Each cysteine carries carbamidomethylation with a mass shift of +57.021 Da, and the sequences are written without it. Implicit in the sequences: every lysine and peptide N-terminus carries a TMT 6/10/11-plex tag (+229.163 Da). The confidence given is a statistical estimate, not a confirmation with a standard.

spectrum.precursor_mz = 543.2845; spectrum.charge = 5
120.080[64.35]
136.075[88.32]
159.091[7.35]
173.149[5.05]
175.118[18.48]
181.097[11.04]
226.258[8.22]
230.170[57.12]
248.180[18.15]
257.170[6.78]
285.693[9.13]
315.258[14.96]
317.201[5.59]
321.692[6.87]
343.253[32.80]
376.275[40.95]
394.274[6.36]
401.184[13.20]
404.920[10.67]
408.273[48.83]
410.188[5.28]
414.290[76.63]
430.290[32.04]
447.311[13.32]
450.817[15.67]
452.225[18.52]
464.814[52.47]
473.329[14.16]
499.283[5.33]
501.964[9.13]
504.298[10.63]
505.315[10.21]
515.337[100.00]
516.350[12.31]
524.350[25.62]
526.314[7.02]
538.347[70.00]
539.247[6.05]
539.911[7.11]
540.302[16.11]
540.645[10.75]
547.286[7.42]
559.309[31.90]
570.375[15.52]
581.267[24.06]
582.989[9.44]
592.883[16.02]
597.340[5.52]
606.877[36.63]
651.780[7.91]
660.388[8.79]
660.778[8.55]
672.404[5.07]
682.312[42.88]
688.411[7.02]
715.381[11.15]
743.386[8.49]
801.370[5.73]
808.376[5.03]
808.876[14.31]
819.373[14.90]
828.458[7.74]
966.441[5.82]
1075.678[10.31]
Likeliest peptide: KVELFHYQDGAFHTEYNR
Confidence: 99%
Could also be: none in contention
Molecular formula: C119[13C]8H184N30[15N]2O34; Calculated monoisotopic mass: 2711.3862 Da; Precursor mass error: -0.0 ppm; Intensity explained: 50%; Backbone bonds with an ion: 14 of 17; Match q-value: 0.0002; From protein: Protein disulfide-isomerase A5 (PDIA5, Q14554); Position in protein: 107-124; Organism: Homo sapiens; Precursor neutral mass: 2711.386 Da; Order not shown by the fragments: K1-E3, Y16-N17
Assignments: 120.080 -> immonium F | 136.075 -> immonium Y | 175.118 -> y1 | 230.170 -> cleaved tag | 401.184 -> y6-H2O^2+ | 404.920 -> b6^3+ | 408.273 -> b3^2+ | 410.188 -> y6^2+ | 452.225 -> y3 | 464.814 -> b4^2+ | 501.964 -> b8^3+ | 538.347 -> b5^2+ | 540.302 -> b9^3+ | 559.309 -> b10^3+ | 581.267 -> y4 | 582.989 -> b11^3+ | 606.877 -> b6^2+ | 660.778 -> y11-NH3^2+ | 682.312 -> y5 | 688.411 -> b7^2+ | 819.373 -> y6 | 966.441 -> y7

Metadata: Sample origin: Homo sapiens. Conditions of this sample: strain: SaOS-2; material: osteosarcoma cells; tmt mix: MST4 overexpression and empty vector control, three replicates each. Proteolytic enzyme: trypsin. MS2 spectra: HCD, acquired on Orbitrap Fusion.